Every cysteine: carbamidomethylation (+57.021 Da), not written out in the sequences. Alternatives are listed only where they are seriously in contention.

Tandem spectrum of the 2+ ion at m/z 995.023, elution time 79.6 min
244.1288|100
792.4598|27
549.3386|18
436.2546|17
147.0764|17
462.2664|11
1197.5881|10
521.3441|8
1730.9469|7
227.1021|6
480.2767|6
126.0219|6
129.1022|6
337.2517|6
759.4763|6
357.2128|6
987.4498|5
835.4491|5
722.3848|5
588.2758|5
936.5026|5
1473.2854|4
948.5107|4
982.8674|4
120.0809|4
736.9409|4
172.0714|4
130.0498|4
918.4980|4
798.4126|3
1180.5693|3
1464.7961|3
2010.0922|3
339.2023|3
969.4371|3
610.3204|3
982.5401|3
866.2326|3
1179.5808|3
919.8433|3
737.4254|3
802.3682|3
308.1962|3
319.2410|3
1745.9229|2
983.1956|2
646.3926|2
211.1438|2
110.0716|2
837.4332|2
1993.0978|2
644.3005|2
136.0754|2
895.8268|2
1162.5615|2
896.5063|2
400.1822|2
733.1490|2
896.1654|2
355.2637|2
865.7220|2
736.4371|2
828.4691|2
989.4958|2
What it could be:
* GNLDPFGTGQPLPPLQIPQ 0.99
Mods: none | Calculated mass: 1988.0367 Da | Explained intensity: 63% | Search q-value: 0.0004 | Organism: Mus musculus | Observed mass: 1988.031 Da | Residues whose order the peaks leave open: G1-N2, L3-D4, P5-F6, G7-T8, G9-Q10, P11-L12, P13-Q16
Labelled peaks:
147.08 y_1+
244.13 y_2+
357.21 y_3+
792.46 y_7+
172.07 b_2+
400.18 b_4+
644.30 b_6+
802.37 b_8+
987.45 b_10+
1197.59 b_12+
1745.92 b_17+
130.05 y_1-NH3+
227.10 y_2-NH3+
339.20 y_3-H2O+
969.44 b_10-H2O+
1179.58 b_12-H2O+
1180.57 b_12-NH3+
211.14 internal PL
308.20 internal PLP
436.25 internal QPLP
549.34 internal PPLQI
588.28 internal PFGTGQ
646.39 internal PLPPLQ
120.08 imm(F)

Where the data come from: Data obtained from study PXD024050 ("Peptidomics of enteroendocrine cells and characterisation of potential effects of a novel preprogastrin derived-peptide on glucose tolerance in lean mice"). This sample is of Mus musculus origin. The peptides under study were measured in the absence of a protease digestion step. Measurements were performed with Q Exactive as the instrument.